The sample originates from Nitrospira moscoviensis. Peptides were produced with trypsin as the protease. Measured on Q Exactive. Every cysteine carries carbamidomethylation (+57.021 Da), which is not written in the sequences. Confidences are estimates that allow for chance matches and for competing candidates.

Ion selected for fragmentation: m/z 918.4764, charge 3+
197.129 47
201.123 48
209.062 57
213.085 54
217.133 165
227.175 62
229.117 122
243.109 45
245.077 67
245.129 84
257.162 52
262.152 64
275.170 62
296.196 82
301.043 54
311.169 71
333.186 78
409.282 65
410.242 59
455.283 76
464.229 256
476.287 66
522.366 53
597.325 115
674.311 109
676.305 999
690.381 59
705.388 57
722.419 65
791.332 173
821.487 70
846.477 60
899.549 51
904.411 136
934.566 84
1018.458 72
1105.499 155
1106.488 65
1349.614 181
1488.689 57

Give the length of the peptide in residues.
The peptide has 25 residues.

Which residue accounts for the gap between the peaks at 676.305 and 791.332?
They sit 115.027 apart, and that matches aspartate (D) (residue mass 115.027).

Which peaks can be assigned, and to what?
y6 at 676.305; y4 at 464.229; y12 at 1349.614; y7 at 791.332; y10 at 1105.499; y8 at 904.411; internal-LD at 229.117; internal-PFSNLD at 674.311; b9 at 934.566; y2-NH3 at 245.129; internal-PVV at 296.196; y3 at 333.186; internal-LLLD at 455.283; y9 at 1018.458; internal-NPV at 311.169; b8 at 821.487; internal-DE at 245.077; b7 at 722.419; internal-PVVL at 409.282; y2 at 262.152; internal-LL at 227.175; internal-NPVV at 410.242; b7-NH3 at 705.388; internal-DP at 213.085; internal-PVVLL at 522.366; internal-LD-CO at 201.123; internal-PV at 197.129; internal-QN at 243.109

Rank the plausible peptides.
* ALVQNPVVLLLDEPFSNLDPDMASR [0.99]